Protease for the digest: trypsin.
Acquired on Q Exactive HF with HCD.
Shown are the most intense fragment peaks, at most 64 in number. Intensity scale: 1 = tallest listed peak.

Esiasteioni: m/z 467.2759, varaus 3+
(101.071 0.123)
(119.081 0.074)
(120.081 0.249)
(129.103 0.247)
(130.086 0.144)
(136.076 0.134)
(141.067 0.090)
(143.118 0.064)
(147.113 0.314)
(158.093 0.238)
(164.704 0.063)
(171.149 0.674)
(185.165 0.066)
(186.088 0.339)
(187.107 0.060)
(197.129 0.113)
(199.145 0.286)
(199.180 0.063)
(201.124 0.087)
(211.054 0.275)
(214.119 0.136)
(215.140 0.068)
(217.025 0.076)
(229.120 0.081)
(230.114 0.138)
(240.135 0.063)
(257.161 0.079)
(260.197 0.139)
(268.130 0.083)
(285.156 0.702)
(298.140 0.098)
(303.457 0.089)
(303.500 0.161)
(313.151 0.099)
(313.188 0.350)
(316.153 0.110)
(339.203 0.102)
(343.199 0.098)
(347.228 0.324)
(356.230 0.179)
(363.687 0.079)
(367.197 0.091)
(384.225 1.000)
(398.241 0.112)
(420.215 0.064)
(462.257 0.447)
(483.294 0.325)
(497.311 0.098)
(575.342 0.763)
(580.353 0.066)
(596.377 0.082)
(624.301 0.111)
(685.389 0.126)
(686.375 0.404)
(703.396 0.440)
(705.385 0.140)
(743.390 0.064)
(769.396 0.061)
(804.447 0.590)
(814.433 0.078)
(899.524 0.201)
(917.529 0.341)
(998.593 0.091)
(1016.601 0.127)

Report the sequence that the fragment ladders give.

The 3+ precursor ion, m/z 467.2759, has neutral mass 1398.806 Da.

The y ions, taken from the C-terminus, build up from water plus a proton (19.018):
y1 147.113: +128.095 = K
y2 260.197: +113.084 = L/I
y3 347.228: +87.031 = S
y4 462.257: +115.029 = D
y5 575.342: +113.085 = L/I
y6 703.396: +128.054 = Q
y7 804.447: +101.051 = T
y8 917.529: +113.082 = L/I
y9 1016.601: +99.072 = V
Last y ion to MH+: 383.21 = unidentified residues

The b ladder begins at 1.007 (a proton) and is read from the N-terminus:
b2 199.145: +198.138 = a gap consistent with V + V
b3 313.188: +114.043 = N
b4 384.225: +71.037 = A
b5 483.294: +99.069 = V
b6 596.377: +113.083 = L/I

Combined: [198.138]NAVLTQLDSLK. These steps give only the mass of each gap. Each L may be isoleucine.

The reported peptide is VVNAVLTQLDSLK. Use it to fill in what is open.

198.138 = VV (calculated 198.137)
The whole peptide comes to 1398.808 Da, against 1398.806 measured.

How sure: high
Ions assigned: 147.113 is y1, 260.197 is y2, 347.228 is y3, 462.257 is y4, 575.342 is y5, 703.396 is y6, 804.447 is y7, 917.529 is y8, 1016.601 is y9, 199.145 is b2, 313.188 is b3, 384.225 is b4, 483.294 is b5, 596.377 is b6, 129.103 is y1-H2O, 130.086 is y1-NH3, 685.389 is y6-H2O, 686.375 is y6-NH3, 343.199 is y6-H2O²⁺, 899.524 is y8-H2O, 998.593 is y9-H2O, 367.197 is b4-NH3, 171.149 is a2, 356.230 is a4, 158.093 is internal-NA-CO, 186.088 is internal-NA, 197.129 is internal-LT-H2O, 201.124 is internal-SL, 214.119 is internal-VN, 215.140 is internal-LT, 229.120 is internal-LD, 230.114 is internal-TQ, 285.156 is internal-VNA, 298.140 is internal-LDS-H2O, 316.153 is internal-LDS, 398.241 is internal-NAVL, 101.071 is imm. Q